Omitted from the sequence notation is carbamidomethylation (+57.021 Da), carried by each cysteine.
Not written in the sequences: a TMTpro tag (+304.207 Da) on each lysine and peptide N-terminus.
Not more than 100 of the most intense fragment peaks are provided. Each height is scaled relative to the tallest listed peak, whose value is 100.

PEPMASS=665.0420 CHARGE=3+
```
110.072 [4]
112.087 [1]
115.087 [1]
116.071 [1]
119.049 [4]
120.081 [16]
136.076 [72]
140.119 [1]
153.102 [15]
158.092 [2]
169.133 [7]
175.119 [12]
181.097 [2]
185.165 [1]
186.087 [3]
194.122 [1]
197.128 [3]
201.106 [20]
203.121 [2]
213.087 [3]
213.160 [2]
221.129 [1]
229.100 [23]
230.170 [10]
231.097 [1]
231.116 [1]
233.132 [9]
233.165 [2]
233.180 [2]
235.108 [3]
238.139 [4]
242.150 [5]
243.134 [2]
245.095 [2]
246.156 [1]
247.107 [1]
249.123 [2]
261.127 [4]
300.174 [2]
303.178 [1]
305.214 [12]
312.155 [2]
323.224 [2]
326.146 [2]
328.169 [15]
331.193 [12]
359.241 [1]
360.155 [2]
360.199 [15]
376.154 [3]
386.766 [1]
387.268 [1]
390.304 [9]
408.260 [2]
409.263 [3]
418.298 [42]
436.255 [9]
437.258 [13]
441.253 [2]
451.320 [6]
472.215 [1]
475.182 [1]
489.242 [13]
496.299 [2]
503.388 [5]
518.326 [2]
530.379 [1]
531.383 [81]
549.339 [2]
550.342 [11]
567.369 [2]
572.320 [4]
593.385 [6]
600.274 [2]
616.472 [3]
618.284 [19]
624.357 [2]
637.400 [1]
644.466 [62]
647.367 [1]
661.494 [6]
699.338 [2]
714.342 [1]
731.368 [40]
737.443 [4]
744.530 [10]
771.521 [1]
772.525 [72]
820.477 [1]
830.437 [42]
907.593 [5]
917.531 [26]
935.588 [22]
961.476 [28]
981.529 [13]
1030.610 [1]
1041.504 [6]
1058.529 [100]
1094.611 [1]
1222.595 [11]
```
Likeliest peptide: LILQYPMVLEEGQR
Est. probability: 99%
Alternatives: nothing close
Molecular formula: C84[13C]7H150N20[15N]2O25S; Explained intensity: 74%; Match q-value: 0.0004; Source protein: Elongation factor Tu (TUFM, A0A9F2NV72); Protein's organism: Python bivittatus
Annotation:
mz,ion
112.09,R-NH3 immonium
136.08,Y immonium
158.09,y1-NH3
175.12,y1
185.17,int(VL-CO)
186.09,int(GQ)
201.11,int(PM-CO)
203.12,int(MV-CO)
213.16,int(VL)
229.10,int(PM)
231.12,int(MV)
242.15,int(LQ)
243.13,int(LE)
303.18,y2
305.21,whole tag
328.17,int(PMV)
360.20,y3
390.30,a1
418.30,b1
441.25,int(PMVL)
472.22,y4-NH3
489.24,y4
503.39,a2
531.38,b2
600.27,y5-H2O
616.47,a3
618.28,y5
644.47,b3
699.34,int(PMVLEE)
714.34,y6-NH3
731.37,y6
744.53,a4
772.53,b4
830.44,y7
907.59,a5
935.59,b5
961.48,y8
1041.50,y9-NH3
1058.53,y9

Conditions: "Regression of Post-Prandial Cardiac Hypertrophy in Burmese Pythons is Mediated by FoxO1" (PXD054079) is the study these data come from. Sample species: Python bivittatus. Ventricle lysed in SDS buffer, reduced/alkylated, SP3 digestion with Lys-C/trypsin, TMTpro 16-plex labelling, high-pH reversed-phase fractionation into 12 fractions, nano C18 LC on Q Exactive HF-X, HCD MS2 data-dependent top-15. Conditions of this sample: material: heart ventricle tissue; mixed: pooled feeding timepoints (TMT multiplex). Enzymatic digestion was performed using trypsin. The experiment used Q Exactive HF-X as its mass spectrometer. The peak lists were processed by MaxQuant, which moves fragments of known charge to their 1+ m/z.